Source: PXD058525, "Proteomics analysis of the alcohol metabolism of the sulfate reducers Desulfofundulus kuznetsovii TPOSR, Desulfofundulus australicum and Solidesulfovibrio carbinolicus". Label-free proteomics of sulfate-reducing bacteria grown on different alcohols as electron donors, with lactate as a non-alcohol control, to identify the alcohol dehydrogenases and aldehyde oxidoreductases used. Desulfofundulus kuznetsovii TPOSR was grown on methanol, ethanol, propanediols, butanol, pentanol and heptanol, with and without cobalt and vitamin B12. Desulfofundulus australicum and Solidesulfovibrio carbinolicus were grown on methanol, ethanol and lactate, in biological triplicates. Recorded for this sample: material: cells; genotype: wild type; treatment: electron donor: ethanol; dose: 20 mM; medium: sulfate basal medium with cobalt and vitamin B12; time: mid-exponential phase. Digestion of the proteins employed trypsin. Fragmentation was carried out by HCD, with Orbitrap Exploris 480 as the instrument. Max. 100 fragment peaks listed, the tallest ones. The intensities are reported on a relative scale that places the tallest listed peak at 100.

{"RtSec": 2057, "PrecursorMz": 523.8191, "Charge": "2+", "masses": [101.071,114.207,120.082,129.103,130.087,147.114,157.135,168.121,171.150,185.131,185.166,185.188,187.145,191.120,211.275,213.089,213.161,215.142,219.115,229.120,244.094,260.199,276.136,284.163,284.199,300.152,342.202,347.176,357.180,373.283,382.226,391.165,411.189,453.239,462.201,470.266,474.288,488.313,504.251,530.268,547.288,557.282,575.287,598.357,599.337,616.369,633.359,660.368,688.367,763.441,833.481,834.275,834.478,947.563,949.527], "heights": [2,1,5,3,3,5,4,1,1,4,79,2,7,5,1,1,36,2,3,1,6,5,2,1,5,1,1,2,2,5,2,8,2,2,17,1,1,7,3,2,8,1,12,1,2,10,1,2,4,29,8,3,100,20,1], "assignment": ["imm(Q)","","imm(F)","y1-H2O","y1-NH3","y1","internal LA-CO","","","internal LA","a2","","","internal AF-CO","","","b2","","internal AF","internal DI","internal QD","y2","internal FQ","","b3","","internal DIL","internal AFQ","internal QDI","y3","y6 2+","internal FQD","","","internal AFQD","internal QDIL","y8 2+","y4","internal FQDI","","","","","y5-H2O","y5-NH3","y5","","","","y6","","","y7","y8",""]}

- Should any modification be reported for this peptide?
  None to report.

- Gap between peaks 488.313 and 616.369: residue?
  Delta = 128.056; match: glutamine (Q) (residue mass 128.059).

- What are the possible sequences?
  VLAFQDILK, probability 0.99

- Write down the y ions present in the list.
  y1, y2, y3, y4, y5, y6, y7 and y8.

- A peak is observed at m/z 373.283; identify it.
  The annotation at m/z 373.283 is y3, which stands for the last 3 residues (ILK), charge 1+.